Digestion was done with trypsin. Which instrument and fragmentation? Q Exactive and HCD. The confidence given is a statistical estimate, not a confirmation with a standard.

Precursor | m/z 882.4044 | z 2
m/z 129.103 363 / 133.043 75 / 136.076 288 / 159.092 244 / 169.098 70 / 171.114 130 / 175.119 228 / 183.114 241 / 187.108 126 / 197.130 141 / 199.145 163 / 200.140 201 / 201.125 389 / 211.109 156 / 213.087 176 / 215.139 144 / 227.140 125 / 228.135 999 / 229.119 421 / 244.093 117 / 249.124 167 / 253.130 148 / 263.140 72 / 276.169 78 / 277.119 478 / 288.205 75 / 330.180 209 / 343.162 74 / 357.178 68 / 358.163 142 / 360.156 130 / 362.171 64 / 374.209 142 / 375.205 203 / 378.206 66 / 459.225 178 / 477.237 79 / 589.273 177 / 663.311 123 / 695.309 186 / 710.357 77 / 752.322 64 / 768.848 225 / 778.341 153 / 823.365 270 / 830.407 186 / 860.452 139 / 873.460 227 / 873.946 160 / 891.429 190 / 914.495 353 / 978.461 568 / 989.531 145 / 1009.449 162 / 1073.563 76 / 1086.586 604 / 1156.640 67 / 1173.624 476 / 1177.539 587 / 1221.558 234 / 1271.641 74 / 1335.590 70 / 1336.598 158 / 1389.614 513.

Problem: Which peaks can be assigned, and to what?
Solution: y1 +R 175.119, y2 +T 276.169, y6 752.322, y7 +A 823.365, y8 +W 1009.449, y10 +PA 1177.539, y10^2+ 589.273, y12 +PD 1389.614, y12^2+ 695.309, y13^2+ +F 768.848, b2 +IN 228.135, b3 +F 375.205, b2-NH3 211.109, a2 200.140, internal FPD 360.156, imm W 159.092

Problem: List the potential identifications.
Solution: INFPDPAWAMESETR
Chance of being right: 90%

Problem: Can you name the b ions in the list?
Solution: b2 and b3.

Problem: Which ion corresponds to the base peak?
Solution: m/z 228.135 is due to b2, that is, the first 2 residues (IN), charge 1+.